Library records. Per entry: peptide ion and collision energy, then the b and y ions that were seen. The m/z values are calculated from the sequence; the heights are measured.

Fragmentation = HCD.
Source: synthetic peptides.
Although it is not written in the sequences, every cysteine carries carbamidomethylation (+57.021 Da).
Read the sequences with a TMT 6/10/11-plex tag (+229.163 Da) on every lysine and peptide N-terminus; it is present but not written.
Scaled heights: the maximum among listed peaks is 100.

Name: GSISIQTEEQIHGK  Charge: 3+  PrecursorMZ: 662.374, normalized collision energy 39
<peaks>
285.682=62 [y3++]
287.192=2 [b1+]
342.224=5 [y4++]
374.224=8 [b2+]
376.276=17 [y1+]
406.253=1 [y5++]
433.297=100 [y2+]
470.774=3 [y6++]
487.308=15 [b3+]
535.296=1 [y7++]
570.356=70 [y3+]
574.340=42 [b4+]
585.819=1 [y8++]
683.440=14 [y4+]
687.424=31 [b5+]
811.499=4 [y5+]
815.482=23 [b6+]
916.530=7 [b7+]
940.541=4 [y6+]
1045.573=8 [b8+]
1069.584=2 [y7+]
1170.632=2 [y8+]
1174.615=10 [b9+]
1302.674=8 [b10+]
1415.758=2 [b11+]
</peaks>

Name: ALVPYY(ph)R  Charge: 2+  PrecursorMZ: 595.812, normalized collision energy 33
<peaks>
175.119=30 [y1+]
301.207=32 [b1+]
414.291=52 [b2+]
418.149=3 [y2+]
513.360=100 [b3+]
581.212=2 [y3+]
610.413=2 [b4+]
678.265=63 [y4+]
773.476=17 [b5+]
777.333=23 [y5+]
890.417=22 [y6+]
1016.506=9 [b6+]
</peaks>

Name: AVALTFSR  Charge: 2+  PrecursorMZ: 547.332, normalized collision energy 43
<peaks>
175.119=71 [y1+]
262.151=12 [y2+]
301.207=60 [b1+]
400.276=51 [b2+]
409.219=10 [y3+]
471.313=100 [b3+]
510.267=9 [y4+]
584.397=66 [b4+]
623.351=7 [y5+]
685.445=38 [b5+]
694.388=16 [y6+]
793.457=14 [y7+]
832.513=3 [b6+]
</peaks>

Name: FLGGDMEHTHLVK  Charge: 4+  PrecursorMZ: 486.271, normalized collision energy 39
<peaks>
321.869=2 [y6+++]
363.247=9 [y4++]
376.276=100 [y1+]
377.239=83 [b1+]
413.771=6 [y5++]
475.344=95 [y2+]
482.301=9 [y6++]
490.323=26 [b2+]
546.822=7 [y7++]
547.344=25 [b3+]
558.771=14 [b8++]
588.428=38 [y3+]
604.366=21 [b4+]
609.295=12 [b9++]
612.342=7 [y8++]
669.856=3 [y9++]
677.824=6 [b10++]
698.366=3 [y10++]
719.393=62 [b5+]
725.487=21 [y4+]
726.877=4 [y11++]
826.535=8 [y5+]
850.433=8 [b6+]
979.476=15 [b7+]
1116.535=3 [b8+]
1217.582=2 [b9+]
</peaks>